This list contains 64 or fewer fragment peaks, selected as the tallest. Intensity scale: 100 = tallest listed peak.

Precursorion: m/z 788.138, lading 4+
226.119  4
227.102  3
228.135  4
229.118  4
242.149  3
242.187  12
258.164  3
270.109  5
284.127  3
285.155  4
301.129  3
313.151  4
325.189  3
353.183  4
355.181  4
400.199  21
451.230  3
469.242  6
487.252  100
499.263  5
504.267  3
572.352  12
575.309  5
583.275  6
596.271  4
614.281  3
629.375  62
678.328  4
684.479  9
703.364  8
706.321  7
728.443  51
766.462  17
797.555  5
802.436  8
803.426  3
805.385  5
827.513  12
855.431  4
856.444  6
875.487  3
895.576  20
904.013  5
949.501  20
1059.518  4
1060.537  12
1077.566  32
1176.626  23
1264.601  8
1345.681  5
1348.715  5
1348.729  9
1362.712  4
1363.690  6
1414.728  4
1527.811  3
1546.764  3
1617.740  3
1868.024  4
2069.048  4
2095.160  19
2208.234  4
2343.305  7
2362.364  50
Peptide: WAYEGVVFEPSGVDHSSPGSSFVVGGQIVR, 0.90
Mods: none; Chemical formula: C143H209N37O44; Share of listed intensity explained: 23%; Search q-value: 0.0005; Source protein: Lysine--tRNA ligase (lysS, A0ABY3Z3N2); Position in protein: 278-307; Protein's organism: Streptomyces rimosus; Precursor neutral mass: 3148.523 Da; Stretches of unproven order: W1-V6, F8-E9, P10-F22, G26-R30
Peak identities: y6 (629.38); y7 (728.44); y5 (572.35); y8 (827.51); b6 (706.32); b7 (805.39); y21 (2069.05); a6 (678.33)

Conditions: The sample derives from Streptomyces rimosus subsp. rimosus. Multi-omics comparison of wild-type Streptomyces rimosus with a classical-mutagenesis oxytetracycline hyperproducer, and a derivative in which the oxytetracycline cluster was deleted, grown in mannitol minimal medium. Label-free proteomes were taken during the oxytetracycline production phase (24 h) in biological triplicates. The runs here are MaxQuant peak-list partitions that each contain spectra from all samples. Sample details: material: cells. enzyme=trypsin. MS instrument: Q Exactive HF. Fragment m/z values are singly charged equivalents where a charge could be assigned, and as recorded otherwise.